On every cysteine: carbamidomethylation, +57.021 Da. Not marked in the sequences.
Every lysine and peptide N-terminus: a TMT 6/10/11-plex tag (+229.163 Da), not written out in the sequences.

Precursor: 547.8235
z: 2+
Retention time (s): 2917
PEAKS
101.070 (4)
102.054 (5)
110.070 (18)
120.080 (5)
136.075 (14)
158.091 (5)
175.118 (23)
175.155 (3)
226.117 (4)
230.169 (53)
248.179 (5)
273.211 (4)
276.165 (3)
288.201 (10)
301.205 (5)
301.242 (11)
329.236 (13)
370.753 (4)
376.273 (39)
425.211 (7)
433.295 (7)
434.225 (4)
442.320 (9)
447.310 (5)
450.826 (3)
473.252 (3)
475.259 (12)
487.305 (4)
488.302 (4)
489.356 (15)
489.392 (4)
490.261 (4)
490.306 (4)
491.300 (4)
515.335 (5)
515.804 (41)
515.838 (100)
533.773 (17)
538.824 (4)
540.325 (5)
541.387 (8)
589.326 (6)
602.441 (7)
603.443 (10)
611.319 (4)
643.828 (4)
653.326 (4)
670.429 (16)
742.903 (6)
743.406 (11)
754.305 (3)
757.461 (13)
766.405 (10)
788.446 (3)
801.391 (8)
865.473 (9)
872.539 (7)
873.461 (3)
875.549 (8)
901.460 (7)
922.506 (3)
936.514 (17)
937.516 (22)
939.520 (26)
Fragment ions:
* 175.12 = y1
* 425.21 = y3
* 653.33 = y5
* 766.41 = y6
* 329.24 = b1
* 442.32 = b2
* 541.39 = b3
* 670.43 = b4
* 757.46 = b5
* 158.09 = y1-17
* 301.24 = a1
* 102.05 = immonium E
* 136.08 = immonium Y
* 230.17 = cleaved tag
Match: VLVESYR (99%)
Mods: only the fixed ones
Backbone bonds with an ion: 6 of 6
Protein: Nucleoredoxin (NXN, A0ABI8ANU8)
Species: Felis catus

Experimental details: Species sampled: Felis catus. Sample details: material: kidney cortex. Enzyme used for proteolysis: trypsin. The measurements were made on Orbitrap Fusion Lumos.